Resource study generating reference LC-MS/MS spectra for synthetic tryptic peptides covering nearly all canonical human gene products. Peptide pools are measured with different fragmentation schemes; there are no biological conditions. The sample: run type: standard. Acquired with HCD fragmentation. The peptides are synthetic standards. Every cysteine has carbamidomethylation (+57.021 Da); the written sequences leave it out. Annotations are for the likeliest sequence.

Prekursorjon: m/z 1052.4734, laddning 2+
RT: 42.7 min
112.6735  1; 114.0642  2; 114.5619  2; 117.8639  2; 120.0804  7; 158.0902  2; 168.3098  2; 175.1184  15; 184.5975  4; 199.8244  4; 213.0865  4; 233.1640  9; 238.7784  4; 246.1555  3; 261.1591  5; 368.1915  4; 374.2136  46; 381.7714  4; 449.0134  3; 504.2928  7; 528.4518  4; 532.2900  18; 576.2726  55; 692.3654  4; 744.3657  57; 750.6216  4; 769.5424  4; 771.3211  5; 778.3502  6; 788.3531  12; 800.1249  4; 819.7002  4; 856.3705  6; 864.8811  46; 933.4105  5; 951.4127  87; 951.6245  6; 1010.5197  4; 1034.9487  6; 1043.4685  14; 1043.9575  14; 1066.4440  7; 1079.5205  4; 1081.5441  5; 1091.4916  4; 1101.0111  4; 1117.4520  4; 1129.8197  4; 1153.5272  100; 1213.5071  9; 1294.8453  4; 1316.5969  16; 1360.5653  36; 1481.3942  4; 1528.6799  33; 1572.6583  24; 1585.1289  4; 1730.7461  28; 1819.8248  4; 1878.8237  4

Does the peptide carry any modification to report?
No, none to report.

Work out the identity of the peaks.
y1 175.12, y2 246.16, y3 374.21, y5 576.27, y7 788.35, y8 951.41, y9 1066.44, y10 1213.51, y11 1360.57, y13 1572.66, y14++ 864.88, b2 261.16, b4 532.29, b6 744.37, b9 1153.53, b10 1316.60, b12 1528.68, b14 1730.75, y1-NH3 158.09, y7-NH3 771.32, y8-H2O 933.41, y14-NH3++ 856.37, a2 233.16, a4 504.29, parent-H2O++ 1043.47, parent-NH3++ 1043.96, PD internal 213.09, Imm-F 120.08

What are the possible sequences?
FLDRPDFFDYPDSDQAR
Assignment confidence: 0.99
Lower-ranked matches: none

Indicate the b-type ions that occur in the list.
b2, b4, b6, b9, b10, b12 and b14.

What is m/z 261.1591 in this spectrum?
m/z 261.1591 corresponds to b2, i.e. the first 2 residues (FL), charge 1+.